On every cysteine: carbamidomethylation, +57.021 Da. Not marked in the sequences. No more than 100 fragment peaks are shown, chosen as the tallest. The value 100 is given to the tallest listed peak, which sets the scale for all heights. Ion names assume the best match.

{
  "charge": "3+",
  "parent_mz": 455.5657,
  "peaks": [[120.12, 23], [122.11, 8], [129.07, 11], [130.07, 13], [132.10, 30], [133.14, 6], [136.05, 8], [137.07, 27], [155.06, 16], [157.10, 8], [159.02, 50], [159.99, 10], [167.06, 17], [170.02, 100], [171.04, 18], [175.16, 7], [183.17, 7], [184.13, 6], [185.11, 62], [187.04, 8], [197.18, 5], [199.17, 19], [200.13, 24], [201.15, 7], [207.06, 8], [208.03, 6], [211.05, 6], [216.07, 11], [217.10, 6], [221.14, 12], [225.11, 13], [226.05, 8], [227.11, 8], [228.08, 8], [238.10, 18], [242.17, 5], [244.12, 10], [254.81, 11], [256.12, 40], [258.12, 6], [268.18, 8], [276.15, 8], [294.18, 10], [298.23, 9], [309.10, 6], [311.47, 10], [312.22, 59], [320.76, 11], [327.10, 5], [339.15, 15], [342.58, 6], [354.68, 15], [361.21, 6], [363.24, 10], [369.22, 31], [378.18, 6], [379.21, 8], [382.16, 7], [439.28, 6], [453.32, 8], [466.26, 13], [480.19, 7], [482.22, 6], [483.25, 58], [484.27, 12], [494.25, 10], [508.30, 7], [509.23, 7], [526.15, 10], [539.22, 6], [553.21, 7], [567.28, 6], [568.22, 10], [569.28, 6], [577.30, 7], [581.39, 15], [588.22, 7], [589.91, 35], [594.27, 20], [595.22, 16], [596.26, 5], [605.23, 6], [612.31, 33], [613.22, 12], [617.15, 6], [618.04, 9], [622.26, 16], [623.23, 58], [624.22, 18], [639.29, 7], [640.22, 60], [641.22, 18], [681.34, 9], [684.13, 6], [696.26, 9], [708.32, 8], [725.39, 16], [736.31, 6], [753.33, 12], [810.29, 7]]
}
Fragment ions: imm W at 159.02 | y1-H2O at 167.06 | y1 at 185.11 | a2 at 216.07 | y2-H2O at 238.10 | b2 at 244.12 | y2 at 256.12 | b5++ at 320.76 | y6++ at 363.24 | y3 at 369.22 | a3 at 382.16 | y4-NH3 at 466.26 | y4 at 483.25 | y4 iso1 at 484.27 | y10++ at 589.91 | y5 at 612.31 | y5 iso1 at 613.22 | b5-H2O at 622.26 | b5 at 640.22 | b5 iso1 at 641.22 | y6 at 725.39 | b6 at 753.33
Putative IDs: {"WGR[Label:13C(6)15N(4)]DDIENIAR[Label:13C(6)15N(4)]": "99%"}
Elemental formula: C45[13C]12H89N11[15N]8O19
Calculated mass: 1363.6747 Da
Precursor error: +0.4 ppm
Explained intensity: 37%
Backbone bonds with an ion: 8 of 10
Protein match: SWI/SNF-related matrix-associated actin-dependent regulator of chromatin subfamily A member 5 (SMARCA5, O60264)
Order taken from the database: R3-D5

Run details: This one is from Homo sapiens. Source instrument: Orbitrap Fusion. Fragment tolerance: 0.5 m/z.